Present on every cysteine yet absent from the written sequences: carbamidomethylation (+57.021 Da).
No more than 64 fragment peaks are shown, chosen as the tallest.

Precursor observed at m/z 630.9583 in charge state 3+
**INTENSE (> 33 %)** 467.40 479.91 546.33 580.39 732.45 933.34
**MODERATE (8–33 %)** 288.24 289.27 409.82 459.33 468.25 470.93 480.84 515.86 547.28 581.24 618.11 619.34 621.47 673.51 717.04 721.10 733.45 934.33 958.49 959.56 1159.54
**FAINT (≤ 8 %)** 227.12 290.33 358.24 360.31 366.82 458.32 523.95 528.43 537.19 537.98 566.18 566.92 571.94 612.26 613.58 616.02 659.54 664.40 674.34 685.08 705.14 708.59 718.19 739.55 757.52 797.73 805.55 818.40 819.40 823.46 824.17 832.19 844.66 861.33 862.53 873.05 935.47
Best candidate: DIHHEADDPEWSVNVK - 99%
Formula: C82H119N23O29
Theoretical neutral mass: 1889.8544 Da
Precursor error: -0.7 ppm
Order not shown by the fragments: D1-D7, N14-V15
Peaks accounted for:
360.31: y3+
366.82: y6++
409.82: b7++
459.33: y4+
467.40: b8++
470.93: y8-H2O++
479.91: y8++
515.86: b9++
537.19: y9++
546.33: y5+
547.28: y5+ 13C
580.39: b10++
621.47: y11-H2O++
673.51: b11++
717.04: b12++
732.45: y6+
733.45: y6+ 13C
818.40: b7+
873.05: b15++
933.34: b8+
934.33: b8+ 13C
958.49: y8+
959.56: y8+ 13C
1159.54: b10+

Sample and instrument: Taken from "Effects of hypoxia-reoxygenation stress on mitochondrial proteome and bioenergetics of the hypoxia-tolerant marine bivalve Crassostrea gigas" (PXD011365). Sampled organism(s): Magallana gigas. Conditions of this sample: material: gill mitochondria; extract: phosphoprotein-enriched mitochondrial proteins. Digestion was done with trypsin. Fragment masses are of low resolution, good to about 0.5 m/z.